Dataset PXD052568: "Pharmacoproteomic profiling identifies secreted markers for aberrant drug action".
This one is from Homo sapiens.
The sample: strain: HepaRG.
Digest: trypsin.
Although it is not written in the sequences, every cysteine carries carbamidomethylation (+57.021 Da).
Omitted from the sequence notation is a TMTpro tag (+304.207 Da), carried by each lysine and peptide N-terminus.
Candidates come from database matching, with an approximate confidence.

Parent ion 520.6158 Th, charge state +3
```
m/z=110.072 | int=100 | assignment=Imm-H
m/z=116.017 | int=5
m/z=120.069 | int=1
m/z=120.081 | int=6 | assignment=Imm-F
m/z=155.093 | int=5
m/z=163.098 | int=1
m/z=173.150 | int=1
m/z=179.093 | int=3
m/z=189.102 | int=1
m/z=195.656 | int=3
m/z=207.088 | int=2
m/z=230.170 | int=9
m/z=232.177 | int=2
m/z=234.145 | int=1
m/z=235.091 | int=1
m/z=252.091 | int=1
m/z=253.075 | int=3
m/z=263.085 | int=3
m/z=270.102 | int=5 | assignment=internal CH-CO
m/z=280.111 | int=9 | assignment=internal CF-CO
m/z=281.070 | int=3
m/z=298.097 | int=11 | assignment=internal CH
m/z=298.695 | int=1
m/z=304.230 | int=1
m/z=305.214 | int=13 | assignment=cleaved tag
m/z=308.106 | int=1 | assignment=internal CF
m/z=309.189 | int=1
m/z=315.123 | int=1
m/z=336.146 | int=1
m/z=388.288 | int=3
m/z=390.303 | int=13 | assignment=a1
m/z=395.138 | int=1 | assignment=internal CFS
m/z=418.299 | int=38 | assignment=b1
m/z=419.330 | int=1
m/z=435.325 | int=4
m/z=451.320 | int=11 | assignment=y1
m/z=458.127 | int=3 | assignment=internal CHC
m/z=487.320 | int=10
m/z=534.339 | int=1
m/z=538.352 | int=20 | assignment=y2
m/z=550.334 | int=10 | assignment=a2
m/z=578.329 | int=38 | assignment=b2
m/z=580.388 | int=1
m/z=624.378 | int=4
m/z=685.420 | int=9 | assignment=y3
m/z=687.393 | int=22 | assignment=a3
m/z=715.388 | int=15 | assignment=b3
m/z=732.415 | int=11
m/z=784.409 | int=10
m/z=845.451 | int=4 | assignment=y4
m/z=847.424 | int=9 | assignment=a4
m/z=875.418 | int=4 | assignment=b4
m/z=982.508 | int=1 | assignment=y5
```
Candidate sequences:
- ICHCFSK: 99%
Precursor mass error: +0.7 ppm | Backbone bonds with an ion: 6 of 6 | Protein match: DnaJ homolog subfamily C member 3 (DNAJC3, Q13217) | Observed mass: 1558.826 Da | Stretches of unproven order: none